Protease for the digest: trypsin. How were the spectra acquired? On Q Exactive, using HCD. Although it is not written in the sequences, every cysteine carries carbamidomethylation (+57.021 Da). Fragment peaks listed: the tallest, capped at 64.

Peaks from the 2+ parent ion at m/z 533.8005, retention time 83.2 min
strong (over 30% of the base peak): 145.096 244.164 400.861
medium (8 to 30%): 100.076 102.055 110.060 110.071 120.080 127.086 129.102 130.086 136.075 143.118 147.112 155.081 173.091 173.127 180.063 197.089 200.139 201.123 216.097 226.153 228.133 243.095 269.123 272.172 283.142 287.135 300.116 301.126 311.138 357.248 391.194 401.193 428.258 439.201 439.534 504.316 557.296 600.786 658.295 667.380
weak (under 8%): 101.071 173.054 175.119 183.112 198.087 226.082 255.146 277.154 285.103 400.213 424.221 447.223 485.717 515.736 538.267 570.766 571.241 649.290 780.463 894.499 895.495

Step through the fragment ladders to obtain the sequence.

Precursor m/z = 533.8005, charge = 2+, neutral mass = 1065.586 Da.

Start at 19.018 (water plus a proton) and follow the y series from the C-terminus:
y1 147.112: +128.094 = K
y2 244.164: +97.052 = P
y3 357.248: +113.084 = L/I
y4 504.316: +147.068 = F
y5 667.380: +163.064 = Y
y6 780.463: +113.083 = L/I
y7 894.499: +114.036 = N
Difference between MH+ and the last y ion: 172.09 = a mass that would fit A + T

b ladder from the N-terminus, baseline proton = 1.007:
b2 173.091: +172.084 = a mass that would fit A + T
b3 287.135: +114.044 = N
b4 400.213: +113.078 = L/I

Result: <172.084>NLYFLPK, incomplete where a mass is shown. Mass does not tell L from I, so L stands for either.

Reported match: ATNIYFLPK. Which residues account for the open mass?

AT weighs 172.085, for the gap of 172.084.
Total: 1065.586 Da calculated, 1065.586 Da from the precursor.

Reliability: very strong
Peak annotations: 120.080 = immonium F, 129.102 = y1-18, 130.086 = y1-17, 136.075 = immonium Y, 145.096 = a2, 147.112 = y1, 155.081 = b2-18, 173.091 = b2, 226.153 = y2-18, 244.164 = y2, 269.123 = b3-18, 287.135 = b3, 357.248 = y3, 391.194 = NIY internal, 400.213 = b4, 424.221 = IYF internal, 504.316 = y4, 538.267 = NIYF internal, 667.380 = y5, 780.463 = y6, 894.499 = y7, 895.495 = y7 iso1